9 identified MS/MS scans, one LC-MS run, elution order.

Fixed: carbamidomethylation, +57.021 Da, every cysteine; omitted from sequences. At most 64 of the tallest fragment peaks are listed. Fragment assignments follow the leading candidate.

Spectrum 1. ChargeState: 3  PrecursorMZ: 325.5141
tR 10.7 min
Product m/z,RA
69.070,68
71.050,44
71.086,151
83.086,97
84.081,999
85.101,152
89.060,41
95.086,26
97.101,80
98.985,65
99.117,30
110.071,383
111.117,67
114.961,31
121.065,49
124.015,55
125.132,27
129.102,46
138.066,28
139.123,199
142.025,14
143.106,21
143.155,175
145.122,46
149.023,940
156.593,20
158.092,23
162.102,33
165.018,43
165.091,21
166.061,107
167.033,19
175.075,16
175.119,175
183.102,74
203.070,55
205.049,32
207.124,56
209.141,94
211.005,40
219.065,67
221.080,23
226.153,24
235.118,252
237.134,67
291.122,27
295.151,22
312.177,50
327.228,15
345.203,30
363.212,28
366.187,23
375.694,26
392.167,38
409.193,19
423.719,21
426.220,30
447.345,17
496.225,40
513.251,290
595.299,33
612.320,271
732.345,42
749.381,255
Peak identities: 175.119 (y1 +R); 312.177 (y2 +H); 156.593 (y2^2); 426.220 (y3 +N); 513.251 (y4 +S); 612.320 (y5 +V); 749.381 (y6 +H); 423.719 (y7^2 +P); 226.153 (b2 +KP); 363.212 (b3 +H); 158.092 (y1-NH3); 295.151 (y2-NH3); 409.193 (y3-NH3); 496.225 (y4-NH3); 595.299 (y5-NH3); 732.345 (y6-NH3); 366.187 (y6-H2O^2); 345.203 (b3-H2O); 84.081 (Imm-K-NH3); 110.071 (Imm-H)
Proposed sequence: KPHVSNHR
Posterior probability: 0.99
Modified residues: none
Backbone bonds with an ion: 7 of 7
Protein: Glutamine synthetase (G4V9E4)
Protein positions: 109-116
Observed mass: 973.520 Da

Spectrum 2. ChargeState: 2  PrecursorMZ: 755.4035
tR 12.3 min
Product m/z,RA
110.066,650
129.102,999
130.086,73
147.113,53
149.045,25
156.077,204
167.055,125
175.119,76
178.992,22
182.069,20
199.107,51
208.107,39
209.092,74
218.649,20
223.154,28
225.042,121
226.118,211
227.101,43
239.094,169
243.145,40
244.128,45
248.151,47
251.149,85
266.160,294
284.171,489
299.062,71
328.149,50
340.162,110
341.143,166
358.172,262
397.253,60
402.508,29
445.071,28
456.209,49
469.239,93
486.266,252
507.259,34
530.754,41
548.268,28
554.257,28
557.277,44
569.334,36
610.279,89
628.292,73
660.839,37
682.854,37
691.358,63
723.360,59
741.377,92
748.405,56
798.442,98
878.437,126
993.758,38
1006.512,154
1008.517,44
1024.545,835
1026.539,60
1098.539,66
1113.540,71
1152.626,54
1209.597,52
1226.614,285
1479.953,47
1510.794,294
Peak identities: 147.113 (y1 +K); 284.171 (y2 +H); 397.253 (y3 +I); 569.334 (y5 +TA); 798.442 (y7 +TQ); 1024.545 (y9 +PE); 1152.626 (y10 +K); 691.358 (y12^2 +ND); 243.145 (b2 +KN); 358.172 (b3 +D); 486.266 (b4 +K); 1113.540 (b10); 557.277 (b10^2); 1226.614 (b11 +I); 129.102 (y1-H2O); 130.086 (y1-NH3); 266.160 (y2-H2O); 1006.512 (y9-H2O); 682.854 (y12-NH3^2); 226.118 (b2-NH3); 340.162 (b3-H2O); 341.143 (b3-NH3); 469.239 (b4-NH3); 548.268 (b10-H2O^2); 1209.597 (b11-NH3); 199.107 (internal PE-CO); 209.092 (internal PE-H2O); 223.154 (internal IH-CO); 227.101 (internal PE); 244.128 (internal DK); 251.149 (internal IH); 328.149 (internal PET); 456.209 (internal PETQ); 628.292 (internal PETQTA)
Proposed sequence: KNDKPETQTAIHK
Posterior probability: 0.99
Modified residues: none
Backbone bonds with an ion: 9 of 12
Protein: Snf7-related (G4VK88)
Protein positions: 12-24
Observed mass: 1508.792 Da

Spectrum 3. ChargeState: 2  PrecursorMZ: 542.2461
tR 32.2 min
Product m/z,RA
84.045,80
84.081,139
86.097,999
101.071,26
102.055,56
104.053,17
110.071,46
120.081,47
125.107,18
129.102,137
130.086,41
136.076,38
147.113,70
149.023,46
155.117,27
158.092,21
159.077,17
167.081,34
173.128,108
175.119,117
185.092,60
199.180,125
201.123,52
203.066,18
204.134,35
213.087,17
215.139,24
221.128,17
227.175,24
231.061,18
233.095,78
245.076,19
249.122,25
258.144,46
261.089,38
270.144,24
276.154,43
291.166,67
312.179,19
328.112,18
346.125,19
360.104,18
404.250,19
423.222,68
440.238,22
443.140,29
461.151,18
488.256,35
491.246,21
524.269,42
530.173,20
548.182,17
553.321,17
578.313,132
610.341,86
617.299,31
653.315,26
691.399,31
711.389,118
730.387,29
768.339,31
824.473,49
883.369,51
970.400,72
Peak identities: 147.113 (y1 +K); 276.154 (y2 +E); 423.222 (y3 +F); 524.269 (y4 +T); 653.315 (y5 +E); 768.339 (y6 +D); 883.369 (y7 +D); 970.400 (y8 +S); 201.123 (b2 +LS); 129.102 (y1-H2O); 130.086 (y1-NH3); 258.144 (y2-H2O); 173.128 (a2); 203.066 (internal SD); 221.128 (internal TF-CO); 231.061 (internal DD); 245.076 (internal DE); 249.122 (internal TF); 328.112 (internal DET-H2O); 346.125 (internal DET); 360.104 (internal DDE); 461.151 (internal DDET); 84.045 (Imm-E-H2O); 84.081 (Imm-K-NH3); 86.097 (Imm-L/I); 102.055 (Imm-E); 120.081 (Imm-F)
Proposed sequence: LSDDETFEK
Posterior probability: 0.99
Modified residues: none
Backbone bonds with an ion: 8 of 8
Observed mass: 1082.478 Da
Likely also present: EMLTGLQHR, charge 2, m/z 542.78; its peaks: 175.119 (y1); 261.089 (b2); 312.179 (y2); 440.238 (y3); 553.321 (y4); 610.341 (y5); 711.389 (y6); 824.473 (y7)

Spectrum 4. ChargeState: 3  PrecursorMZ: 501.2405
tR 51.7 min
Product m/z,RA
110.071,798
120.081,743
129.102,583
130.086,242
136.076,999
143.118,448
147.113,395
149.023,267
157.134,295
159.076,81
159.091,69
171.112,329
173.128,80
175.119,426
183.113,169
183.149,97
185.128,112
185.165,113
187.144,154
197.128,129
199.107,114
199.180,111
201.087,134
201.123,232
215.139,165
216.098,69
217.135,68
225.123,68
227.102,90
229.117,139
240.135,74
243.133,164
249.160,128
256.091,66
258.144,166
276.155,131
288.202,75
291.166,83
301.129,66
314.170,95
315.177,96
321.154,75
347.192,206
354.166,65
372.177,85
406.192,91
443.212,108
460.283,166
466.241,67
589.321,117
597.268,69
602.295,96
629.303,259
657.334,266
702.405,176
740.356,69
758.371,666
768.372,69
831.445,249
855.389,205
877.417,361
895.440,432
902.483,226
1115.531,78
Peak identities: 175.119 (y1 +R); 657.334 (y5); 895.440 (y7 +HT); 1115.531 (y9 +GY); 229.117 (b2 +LD); 321.154 (y2-NH3); 201.123 (a2); 216.098 (internal SAG); 110.071 (Imm-H); 136.076 (Imm-Y)
Proposed sequence: LDSAGYHTGYVYR
Posterior probability: 0.99
Modified residues: none
Backbone bonds with an ion: 5 of 12
Protein: Adducin related protein (G4V7X9)
Protein positions: 390-402
Observed mass: 1500.700 Da

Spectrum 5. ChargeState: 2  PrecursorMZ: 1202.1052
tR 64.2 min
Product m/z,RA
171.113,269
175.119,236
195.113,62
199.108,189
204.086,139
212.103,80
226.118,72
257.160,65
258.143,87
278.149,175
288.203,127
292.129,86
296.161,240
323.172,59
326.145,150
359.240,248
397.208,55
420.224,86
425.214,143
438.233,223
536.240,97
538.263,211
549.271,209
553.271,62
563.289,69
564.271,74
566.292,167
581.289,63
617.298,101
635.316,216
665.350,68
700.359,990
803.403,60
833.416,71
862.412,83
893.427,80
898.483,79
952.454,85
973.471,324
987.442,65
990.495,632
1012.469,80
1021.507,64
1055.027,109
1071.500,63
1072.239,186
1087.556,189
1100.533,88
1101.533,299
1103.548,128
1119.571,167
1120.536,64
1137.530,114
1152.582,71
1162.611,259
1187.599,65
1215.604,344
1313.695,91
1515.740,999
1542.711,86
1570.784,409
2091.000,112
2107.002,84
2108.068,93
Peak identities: 438.233 (y3 +YQK); 566.292 (y4 +Q); 665.350 (y5 +V); 990.495 (y8 +PNN); 1570.784 (y13); 2108.068 (y18); 199.108 (b2 +TP); 296.161 (b3 +P); 833.416 (b8); 257.160 (y2-H2O); 258.143 (y2-NH3); 420.224 (y3-H2O); 549.271 (y4-NH3); 973.471 (y8-NH3); 1101.533 (y9-NH3); 2091.000 (y18-NH3); 278.149 (b3-H2O); 171.113 (a2); 323.172 (internal PPQ); 326.145 (internal PNN); 425.214 (internal PNNV); 538.263 (internal PPQSQ); 553.271 (internal PNNVQ); 635.316 (internal PPPQSQ)
Proposed sequence: TPPPPQSQPQNIQPNNVQYQK
Posterior probability: 0.90
Modified residues: none
Backbone bonds with an ion: 7 of 20
Observed mass: 2402.196 Da

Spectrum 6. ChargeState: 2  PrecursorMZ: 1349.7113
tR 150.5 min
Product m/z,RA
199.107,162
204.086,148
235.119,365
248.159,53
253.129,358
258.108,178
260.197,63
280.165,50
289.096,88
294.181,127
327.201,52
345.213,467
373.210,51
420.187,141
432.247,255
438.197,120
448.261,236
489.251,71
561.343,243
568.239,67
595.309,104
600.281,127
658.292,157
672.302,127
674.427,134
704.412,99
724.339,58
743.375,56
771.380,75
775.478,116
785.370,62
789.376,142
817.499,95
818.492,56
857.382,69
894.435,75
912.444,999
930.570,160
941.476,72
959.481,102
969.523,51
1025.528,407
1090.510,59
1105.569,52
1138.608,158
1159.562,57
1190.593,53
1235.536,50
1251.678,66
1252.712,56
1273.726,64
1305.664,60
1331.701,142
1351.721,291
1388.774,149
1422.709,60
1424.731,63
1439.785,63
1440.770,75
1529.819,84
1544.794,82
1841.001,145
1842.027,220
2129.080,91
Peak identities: 248.159 (y2 +TK); 345.213 (y3 +P); 432.247 (y4 +S); 595.309 (y5 +Y); 912.444 (y8 +PGY); 1025.528 (y9 +L); 1138.608 (y10 +I); 1251.678 (y11 +I); 1388.774 (y12 +H); 1842.027 (y17); 258.108 (b2 +EQ); 857.382 (b7); 327.201 (y3-H2O); 894.435 (y8-H2O); 438.197 (b4-H2O); 568.239 (internal PGYYS); 600.281 (internal PTICQ)
Proposed sequence: EQPTICQPSLGVHIILPGYYSPTK
Posterior probability: 0.90
Modified residues: only the fixed ones
Backbone bonds with an ion: 11 of 23
Observed mass: 2697.408 Da

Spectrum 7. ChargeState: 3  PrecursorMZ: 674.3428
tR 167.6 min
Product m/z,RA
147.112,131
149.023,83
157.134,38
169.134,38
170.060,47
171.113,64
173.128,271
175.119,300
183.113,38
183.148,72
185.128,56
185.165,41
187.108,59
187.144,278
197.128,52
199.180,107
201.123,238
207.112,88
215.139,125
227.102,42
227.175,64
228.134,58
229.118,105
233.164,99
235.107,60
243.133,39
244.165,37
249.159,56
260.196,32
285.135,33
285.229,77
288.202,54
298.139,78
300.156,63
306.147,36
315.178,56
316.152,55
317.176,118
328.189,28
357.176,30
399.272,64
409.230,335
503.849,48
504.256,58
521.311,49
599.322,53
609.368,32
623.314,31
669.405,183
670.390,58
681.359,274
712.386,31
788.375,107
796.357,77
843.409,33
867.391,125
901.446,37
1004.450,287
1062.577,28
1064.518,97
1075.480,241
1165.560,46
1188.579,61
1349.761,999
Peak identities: 175.119 (y1 +R); 504.256 (y4 +NQS); 796.357 (y6 +YE); 867.391 (y7 +A); 1004.450 (y8 +H); 1075.480 (y9 +A); 1188.579 (y10 +L); 201.123 (b2 +SL); 183.113 (b2-H2O); 173.128 (a2); 300.156 (internal ALD); 306.147 (internal YAA); 328.189 (internal LDV)
Proposed sequence: SLYAALDVLAHAYENQSR
Posterior probability: 0.90
Modified residues: none
Backbone bonds with an ion: 8 of 17
Protein: Geranylgeranyl transferase type-2 subunit alpha (G4VDB2)
Protein positions: 487-504
Observed mass: 2020.007 Da

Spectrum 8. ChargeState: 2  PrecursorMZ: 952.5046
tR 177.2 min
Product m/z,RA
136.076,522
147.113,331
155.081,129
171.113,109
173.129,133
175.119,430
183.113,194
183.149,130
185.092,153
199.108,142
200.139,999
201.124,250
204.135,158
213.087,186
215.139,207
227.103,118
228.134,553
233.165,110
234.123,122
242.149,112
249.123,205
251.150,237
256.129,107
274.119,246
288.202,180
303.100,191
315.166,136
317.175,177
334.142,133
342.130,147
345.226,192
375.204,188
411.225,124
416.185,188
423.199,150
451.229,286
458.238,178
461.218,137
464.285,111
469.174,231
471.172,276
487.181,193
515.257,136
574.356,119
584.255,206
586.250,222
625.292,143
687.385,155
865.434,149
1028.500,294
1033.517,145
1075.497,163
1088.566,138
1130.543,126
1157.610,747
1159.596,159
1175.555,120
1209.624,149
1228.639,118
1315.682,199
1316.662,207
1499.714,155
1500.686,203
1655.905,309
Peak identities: 147.113 (y1 +K); 574.356 (y5); 1157.610 (y10); 1228.639 (y11 +A); 1315.682 (y12 +S); 228.134 (b2 +NI); 375.204 (b3 +F); 458.238 (b4-H2O); 200.139 (a2); 256.129 (internal SAP); 315.166 (internal INS); 342.130 (internal PED); 471.172 (internal PEDE); 584.255 (internal PEDEI)
Proposed sequence: NIFTLSAPEDEINSLIK
Posterior probability: 0.90
Modified residues: none
Backbone bonds with an ion: 7 of 16
Observed mass: 1902.995 Da

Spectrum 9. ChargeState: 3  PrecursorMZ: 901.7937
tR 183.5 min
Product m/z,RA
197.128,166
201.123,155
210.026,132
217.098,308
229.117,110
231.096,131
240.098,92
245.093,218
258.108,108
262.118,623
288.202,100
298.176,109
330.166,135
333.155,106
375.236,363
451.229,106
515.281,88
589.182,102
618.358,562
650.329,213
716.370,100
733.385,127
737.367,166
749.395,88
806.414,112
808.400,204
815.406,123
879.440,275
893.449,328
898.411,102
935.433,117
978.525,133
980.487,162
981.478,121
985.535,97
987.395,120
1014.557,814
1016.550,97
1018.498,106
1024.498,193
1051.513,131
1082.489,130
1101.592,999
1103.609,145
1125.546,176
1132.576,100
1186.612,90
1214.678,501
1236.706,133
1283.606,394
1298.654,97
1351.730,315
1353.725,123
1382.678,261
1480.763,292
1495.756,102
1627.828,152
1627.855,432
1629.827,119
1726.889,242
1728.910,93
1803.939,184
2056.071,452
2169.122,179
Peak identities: 288.202 (y2 +IR); 375.236 (y3 +S); 618.358 (y5 +KD); 733.385 (y6 +D); 1014.557 (y9 +PAI); 1101.592 (y10 +S); 1214.678 (y11 +L); 1351.730 (y12 +H); 1480.763 (y13 +E); 1627.855 (y14 +F); 1726.889 (y15 +V); 2056.071 (y18 +TEV); 2169.122 (y19 +I); 262.118 (b2 +FN); 333.155 (b3 +A); 716.370 (y6-NH3); 245.093 (b2-NH3); 201.123 (internal LS); 229.117 (internal DI); 231.096 (internal TE); 298.176 (internal LSP); 330.166 (internal DIT)
Proposed sequence: FNASDITEVVFEHLSPAIDKDSIR
Posterior probability: 0.99
Modified residues: none
Backbone bonds with an ion: 15 of 23
Observed mass: 2702.359 Da

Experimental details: The biological material was derived from Schistosoma mansoni. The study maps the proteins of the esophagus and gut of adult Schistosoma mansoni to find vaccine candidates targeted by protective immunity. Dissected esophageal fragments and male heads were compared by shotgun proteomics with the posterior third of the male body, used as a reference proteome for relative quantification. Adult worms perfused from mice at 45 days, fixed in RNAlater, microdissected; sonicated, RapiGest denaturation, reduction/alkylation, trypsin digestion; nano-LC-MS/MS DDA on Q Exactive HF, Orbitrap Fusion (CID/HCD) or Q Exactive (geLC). Experimental condition: material: male head; time: adult, 45 days after mouse infection; sex: male. Digested with trypsin.